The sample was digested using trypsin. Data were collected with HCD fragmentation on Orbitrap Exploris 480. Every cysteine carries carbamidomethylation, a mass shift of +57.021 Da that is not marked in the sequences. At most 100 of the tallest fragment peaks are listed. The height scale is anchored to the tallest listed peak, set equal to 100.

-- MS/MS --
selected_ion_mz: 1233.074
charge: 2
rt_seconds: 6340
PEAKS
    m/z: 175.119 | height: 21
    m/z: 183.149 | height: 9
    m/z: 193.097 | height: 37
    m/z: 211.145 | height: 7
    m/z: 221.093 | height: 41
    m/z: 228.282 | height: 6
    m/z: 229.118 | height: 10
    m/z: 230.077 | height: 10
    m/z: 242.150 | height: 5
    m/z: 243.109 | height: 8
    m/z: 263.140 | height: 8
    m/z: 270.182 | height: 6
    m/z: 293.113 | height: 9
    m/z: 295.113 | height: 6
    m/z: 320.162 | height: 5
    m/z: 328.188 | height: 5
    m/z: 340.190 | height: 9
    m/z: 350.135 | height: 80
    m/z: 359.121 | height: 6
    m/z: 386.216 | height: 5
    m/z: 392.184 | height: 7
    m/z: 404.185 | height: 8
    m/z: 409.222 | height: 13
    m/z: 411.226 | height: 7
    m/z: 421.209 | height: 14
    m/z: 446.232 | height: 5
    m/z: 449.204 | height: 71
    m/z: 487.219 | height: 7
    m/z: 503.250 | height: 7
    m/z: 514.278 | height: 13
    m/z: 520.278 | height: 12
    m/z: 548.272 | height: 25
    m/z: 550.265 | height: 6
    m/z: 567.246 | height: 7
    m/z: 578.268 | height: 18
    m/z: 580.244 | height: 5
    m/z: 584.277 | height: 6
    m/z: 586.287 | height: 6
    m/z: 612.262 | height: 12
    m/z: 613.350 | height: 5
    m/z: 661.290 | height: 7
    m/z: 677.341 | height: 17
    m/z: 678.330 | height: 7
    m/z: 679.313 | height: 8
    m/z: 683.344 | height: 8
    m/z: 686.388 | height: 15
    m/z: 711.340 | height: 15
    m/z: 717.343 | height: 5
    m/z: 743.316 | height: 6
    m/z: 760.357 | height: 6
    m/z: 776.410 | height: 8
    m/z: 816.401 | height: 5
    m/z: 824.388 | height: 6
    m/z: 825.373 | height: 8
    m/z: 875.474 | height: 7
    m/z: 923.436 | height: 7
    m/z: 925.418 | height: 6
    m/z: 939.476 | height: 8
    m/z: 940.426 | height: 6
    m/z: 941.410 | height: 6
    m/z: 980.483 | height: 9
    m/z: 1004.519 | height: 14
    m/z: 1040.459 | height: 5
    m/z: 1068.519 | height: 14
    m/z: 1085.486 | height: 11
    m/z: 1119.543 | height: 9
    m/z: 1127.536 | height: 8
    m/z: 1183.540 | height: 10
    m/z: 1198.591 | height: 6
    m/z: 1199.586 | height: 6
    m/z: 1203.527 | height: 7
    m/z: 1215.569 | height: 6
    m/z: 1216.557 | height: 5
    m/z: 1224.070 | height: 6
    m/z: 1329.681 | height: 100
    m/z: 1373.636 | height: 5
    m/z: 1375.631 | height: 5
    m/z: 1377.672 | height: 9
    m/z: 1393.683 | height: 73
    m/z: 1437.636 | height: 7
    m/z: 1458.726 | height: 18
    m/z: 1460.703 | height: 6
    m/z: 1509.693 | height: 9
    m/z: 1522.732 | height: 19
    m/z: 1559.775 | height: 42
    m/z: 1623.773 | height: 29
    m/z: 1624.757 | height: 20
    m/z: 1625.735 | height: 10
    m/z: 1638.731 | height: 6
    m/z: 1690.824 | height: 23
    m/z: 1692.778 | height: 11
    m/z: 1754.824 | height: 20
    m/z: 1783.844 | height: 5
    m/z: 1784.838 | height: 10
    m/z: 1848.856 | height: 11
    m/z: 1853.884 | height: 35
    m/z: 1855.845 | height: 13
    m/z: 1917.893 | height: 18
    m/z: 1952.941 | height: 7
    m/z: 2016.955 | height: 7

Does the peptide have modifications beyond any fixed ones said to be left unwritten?
Yes. The peptide carries the following: oxidation on M19.

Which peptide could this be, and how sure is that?
GYEVVYMTEPIDEYVVQQM(ox)R - 0.99

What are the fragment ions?
175.12 [y1], 578.27 [y4], 677.34 [y5], 776.41 [y6], 939.48 [y7], 1068.52 [y8], 1183.54 [y9], 1393.68 [y11], 1522.73 [y12], 1623.77 [y13], 1754.82 [y14], 1917.89 [y15], 2016.96 [y16], 221.09 [b2], 350.14 [b3], 449.20 [b4], 548.27 [b5], 711.34 [b6], 386.22 [y3-CH4SO], 514.28 [y4-CH4SO], 875.47 [y7-CH4SO], 1004.52 [y8-CH4SO], 1119.54 [y9-CH4SO], 1329.68 [y11-CH4SO], 1458.73 [y12-CH4SO], 1559.78 [y13-CH4SO], 1690.82 [y14-CH4SO], 1853.88 [y15-CH4SO], 1952.94 [y16-CH4SO], 925.42 [b8-H2O], 193.10 [a2], 421.21 [a4], 520.28 [a5], 683.34 [a6], 1224.07 [prec-H2O²⁺], 183.15 [internal PI-CO], 211.15 [internal PI], 229.12 [internal EV], 263.14 [internal VY], 293.11 [internal YE], 295.11 [internal YM], 328.19 [internal EVV], 340.19 [internal EPI], 392.18 [internal YEV], 717.34 [internal PIDEYV]

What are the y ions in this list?
y1, y4, y5, y6, y7, y8, y9, y11, y12, y13, y14, y15 and y16.

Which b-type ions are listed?
b2, b3, b4, b5 and b6.

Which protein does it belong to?
Heat shock protein 83 (Hsp83, Q9BLC5), residues 500 to 519 (not unique: other genes encoding it, 1).

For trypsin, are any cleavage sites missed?
There are none.